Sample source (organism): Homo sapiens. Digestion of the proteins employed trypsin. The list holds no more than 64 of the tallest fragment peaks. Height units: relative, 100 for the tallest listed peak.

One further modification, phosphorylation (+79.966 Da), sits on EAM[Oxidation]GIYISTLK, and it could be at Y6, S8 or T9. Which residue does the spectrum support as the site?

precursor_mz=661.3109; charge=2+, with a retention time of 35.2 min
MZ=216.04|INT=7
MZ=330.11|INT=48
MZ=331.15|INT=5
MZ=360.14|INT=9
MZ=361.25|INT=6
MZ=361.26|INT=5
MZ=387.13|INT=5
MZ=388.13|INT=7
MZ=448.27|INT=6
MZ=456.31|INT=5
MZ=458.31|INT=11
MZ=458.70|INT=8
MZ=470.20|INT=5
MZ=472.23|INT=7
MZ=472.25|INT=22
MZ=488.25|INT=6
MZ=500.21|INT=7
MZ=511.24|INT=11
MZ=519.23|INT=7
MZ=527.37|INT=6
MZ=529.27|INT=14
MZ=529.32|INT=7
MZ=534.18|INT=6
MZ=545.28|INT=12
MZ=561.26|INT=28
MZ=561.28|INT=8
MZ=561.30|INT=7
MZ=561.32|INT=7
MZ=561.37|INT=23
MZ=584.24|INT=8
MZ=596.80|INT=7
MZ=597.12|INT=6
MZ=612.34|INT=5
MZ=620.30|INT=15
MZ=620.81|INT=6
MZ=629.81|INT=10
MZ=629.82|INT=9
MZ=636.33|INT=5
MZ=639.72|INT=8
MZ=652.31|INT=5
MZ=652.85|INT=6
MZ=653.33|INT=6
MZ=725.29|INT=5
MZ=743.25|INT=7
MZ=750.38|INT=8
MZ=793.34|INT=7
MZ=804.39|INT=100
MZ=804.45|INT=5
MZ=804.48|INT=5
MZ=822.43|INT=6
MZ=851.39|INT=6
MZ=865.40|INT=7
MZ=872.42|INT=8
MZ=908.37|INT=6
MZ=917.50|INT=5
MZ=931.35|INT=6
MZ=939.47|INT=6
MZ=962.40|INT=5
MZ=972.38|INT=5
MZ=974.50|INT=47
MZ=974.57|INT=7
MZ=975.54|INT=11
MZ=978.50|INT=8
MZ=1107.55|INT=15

ion(s): y4 at 448.27 and y5 at 561.37 | fits: Y6 | does not fit: S8. With the modification on Y6 there is a fit to y3 at 361.25, y4 at 448.27 and y5 at 561.37; with it on T9 there is not. EAM[Oxidation]GIY[Phospho]ISTLK, modified at Y6.

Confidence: confident, 99%
Assignments:
  216.04 imm Y(ph)
  330.11 b3-H2O
  361.25 y3
  387.13 b4-H2O
  448.27 y4
  500.21 b5-H2O
  529.27 y9-CH4SO²⁺
  561.26 y9²⁺
  561.37 y5
  596.80 y10²⁺
  652.31 precursor-H2O²⁺
  743.25 b6-H2O
  804.39 y6
  974.50 y8